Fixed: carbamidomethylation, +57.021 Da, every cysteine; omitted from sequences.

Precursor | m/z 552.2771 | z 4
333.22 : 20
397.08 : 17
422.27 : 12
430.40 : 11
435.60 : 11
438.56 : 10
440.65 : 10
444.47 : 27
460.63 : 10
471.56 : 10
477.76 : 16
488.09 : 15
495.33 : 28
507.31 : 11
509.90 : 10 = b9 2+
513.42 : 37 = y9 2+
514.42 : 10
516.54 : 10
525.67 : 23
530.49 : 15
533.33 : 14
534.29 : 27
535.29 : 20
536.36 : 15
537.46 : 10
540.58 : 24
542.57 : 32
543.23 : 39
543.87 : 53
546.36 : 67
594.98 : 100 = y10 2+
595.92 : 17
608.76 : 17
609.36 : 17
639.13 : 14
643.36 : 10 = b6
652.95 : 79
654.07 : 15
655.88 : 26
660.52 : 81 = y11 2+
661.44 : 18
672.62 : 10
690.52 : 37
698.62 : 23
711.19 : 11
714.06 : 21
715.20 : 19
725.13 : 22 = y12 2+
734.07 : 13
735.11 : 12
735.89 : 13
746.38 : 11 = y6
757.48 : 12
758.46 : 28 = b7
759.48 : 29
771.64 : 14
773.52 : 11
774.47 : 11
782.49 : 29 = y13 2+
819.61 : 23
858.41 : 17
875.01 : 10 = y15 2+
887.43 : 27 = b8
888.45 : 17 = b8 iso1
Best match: IKSEGQDEMYAAHPLLEFK
Est. probability: 0.99
PTMs: none
Formula: C99H152N24O31S
Monoisotopic mass: 2205.0776 Da
Explained intensity: 27%
Backbone bonds with an ion: 7 of 18
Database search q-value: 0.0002
Measured neutral mass: 2205.079 Da
Order not fixed by the main ion series: I1-E4, G5-Q6, A11-H13, P14-K19

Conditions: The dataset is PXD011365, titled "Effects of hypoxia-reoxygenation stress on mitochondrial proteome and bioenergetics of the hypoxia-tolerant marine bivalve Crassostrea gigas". Sample organism: Magallana gigas. Recorded for this sample: material: gill mitochondria; extract: phosphoprotein-enriched mitochondrial proteins. The enzyme used for digestion was trypsin. Low-resolution MS/MS; allow 0.5 m/z on fragment masses.